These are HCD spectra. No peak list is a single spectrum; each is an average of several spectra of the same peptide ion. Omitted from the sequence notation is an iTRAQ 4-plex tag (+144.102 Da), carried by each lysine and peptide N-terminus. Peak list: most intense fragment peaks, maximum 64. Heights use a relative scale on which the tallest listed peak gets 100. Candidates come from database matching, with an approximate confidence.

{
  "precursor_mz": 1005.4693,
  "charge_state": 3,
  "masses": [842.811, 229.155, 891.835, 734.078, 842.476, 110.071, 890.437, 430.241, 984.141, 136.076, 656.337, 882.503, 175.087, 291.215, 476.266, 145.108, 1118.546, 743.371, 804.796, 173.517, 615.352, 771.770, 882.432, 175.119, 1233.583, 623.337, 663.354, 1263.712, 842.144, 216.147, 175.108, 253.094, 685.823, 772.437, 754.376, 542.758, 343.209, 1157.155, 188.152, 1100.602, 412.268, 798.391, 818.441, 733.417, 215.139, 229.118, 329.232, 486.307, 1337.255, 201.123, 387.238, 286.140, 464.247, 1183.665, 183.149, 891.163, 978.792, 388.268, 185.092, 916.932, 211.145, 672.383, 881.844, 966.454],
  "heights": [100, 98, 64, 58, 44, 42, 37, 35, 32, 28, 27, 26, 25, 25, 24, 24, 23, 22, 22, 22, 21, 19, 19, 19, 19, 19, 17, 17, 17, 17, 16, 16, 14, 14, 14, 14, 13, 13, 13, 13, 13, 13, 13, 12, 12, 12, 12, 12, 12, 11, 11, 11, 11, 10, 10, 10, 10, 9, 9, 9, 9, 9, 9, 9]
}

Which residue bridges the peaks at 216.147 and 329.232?
Delta = 113.085; match: leucine or isoleucine (L/I) (residue mass 113.084).

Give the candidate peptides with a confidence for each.
ALM(+15.99)FMQW(+15.99)GQFIDHDLDFSPESPAR, 99%

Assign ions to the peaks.
175.119 y1+, 343.209 y3+, 430.241 y4+, 656.337 y6+, 743.371 y7+, 890.437 y8+, 1118.546 y10+, 1233.583 y11+, 685.823 y12++, 216.147 b1+, 329.232 b2+, 476.266 b3+, 623.337 b4+, 754.376 b5+, 882.432 b6+, 412.268 b3-CH4SO+, 818.441 b6-CH4SO+, 188.152 a1+, 984.141 prec-CH4SO+++, 110.071 imm H, 145.108 whole tag

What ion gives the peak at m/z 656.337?
The peak at m/z 656.337 is the ion y6+, which here means the last 6 residues (PESPAR), charge 1+.